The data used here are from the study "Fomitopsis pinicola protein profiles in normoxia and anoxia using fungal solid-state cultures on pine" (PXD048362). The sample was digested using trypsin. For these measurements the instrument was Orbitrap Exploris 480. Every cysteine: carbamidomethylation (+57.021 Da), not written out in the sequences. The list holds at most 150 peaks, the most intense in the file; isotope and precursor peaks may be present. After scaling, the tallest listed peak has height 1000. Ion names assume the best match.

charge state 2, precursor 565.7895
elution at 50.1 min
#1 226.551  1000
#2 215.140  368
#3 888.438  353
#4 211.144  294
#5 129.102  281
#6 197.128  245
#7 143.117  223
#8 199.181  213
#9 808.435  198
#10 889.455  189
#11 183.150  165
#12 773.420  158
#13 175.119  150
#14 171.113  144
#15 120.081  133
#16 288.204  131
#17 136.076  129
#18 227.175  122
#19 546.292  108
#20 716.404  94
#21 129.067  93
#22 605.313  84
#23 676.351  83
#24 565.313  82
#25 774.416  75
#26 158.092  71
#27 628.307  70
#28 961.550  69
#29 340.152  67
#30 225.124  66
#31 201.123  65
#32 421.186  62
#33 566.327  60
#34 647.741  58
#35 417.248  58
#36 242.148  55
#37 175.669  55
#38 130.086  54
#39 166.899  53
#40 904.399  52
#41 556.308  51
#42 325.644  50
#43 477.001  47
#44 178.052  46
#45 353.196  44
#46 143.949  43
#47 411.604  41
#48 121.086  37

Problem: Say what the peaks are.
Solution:
* 175.119 = y1 +R
* 288.204 = y2 +L
* 417.248 = y3 +E
* 546.292 = y4 +E
* 716.404 = y6 +GL
* 773.420 = y7 +G
* 888.438 = y8 +D
* 158.092 = y1-NH3
* 225.124 = b2-H2O
* 340.152 = b3-H2O
* 215.140 = a2

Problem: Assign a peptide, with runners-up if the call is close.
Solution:
1) EIDGGLEELR | very strong

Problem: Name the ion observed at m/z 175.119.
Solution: The peak at m/z 175.119 belongs to y1, i.e. the last residue (R), charge 1+.